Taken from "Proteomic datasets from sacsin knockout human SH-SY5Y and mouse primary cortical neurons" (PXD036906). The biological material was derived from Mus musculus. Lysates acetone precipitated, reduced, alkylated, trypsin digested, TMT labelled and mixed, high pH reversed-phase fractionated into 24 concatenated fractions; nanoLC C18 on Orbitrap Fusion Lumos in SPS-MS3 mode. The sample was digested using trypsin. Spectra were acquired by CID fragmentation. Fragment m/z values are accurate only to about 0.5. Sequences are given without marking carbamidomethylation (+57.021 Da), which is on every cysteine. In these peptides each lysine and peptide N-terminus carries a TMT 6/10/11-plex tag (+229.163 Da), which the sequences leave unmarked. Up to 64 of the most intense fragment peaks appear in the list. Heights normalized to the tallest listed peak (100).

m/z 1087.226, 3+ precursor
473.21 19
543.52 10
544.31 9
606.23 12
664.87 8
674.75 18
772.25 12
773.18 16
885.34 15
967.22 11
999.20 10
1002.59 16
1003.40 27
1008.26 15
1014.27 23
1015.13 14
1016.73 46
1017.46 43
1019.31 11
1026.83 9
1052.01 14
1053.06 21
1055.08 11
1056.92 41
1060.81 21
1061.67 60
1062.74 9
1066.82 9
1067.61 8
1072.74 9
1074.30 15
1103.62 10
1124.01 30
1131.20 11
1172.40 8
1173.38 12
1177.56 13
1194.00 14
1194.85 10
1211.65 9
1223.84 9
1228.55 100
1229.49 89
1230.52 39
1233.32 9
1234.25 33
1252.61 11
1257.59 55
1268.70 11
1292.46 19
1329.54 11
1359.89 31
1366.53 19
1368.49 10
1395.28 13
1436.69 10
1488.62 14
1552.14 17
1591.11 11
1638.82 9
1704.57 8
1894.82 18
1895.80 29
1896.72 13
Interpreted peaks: 664.87: b11²⁺, 772.25: b5, 885.34: b6, 1016.73: b17²⁺, 1074.30: y9, 1124.01: y21²⁺, 1172.40: b9, 1228.55: y11, 1292.46: b23²⁺, 1436.69: y13, 1894.82: b16
Top candidate: ELATQLEGTGVTCYAAHPGPVNSELFLR 90%
PTMs: only the fixed ones
Elemental formula: C141[13C]4H228N37[15N]O45S
Intensity explained: 22%
Cleavages seen: 10 of 27
Source protein: Dehydrogenase/reductase SDR family member 13 (Dhrs13, Q5SS80)
Residues: 210-237
Organism: Mus musculus
Order not shown by the fragments: E1-Q5, G8-T9, G10-V11, T12-A15, P18-G19, P20-S23, E24-R28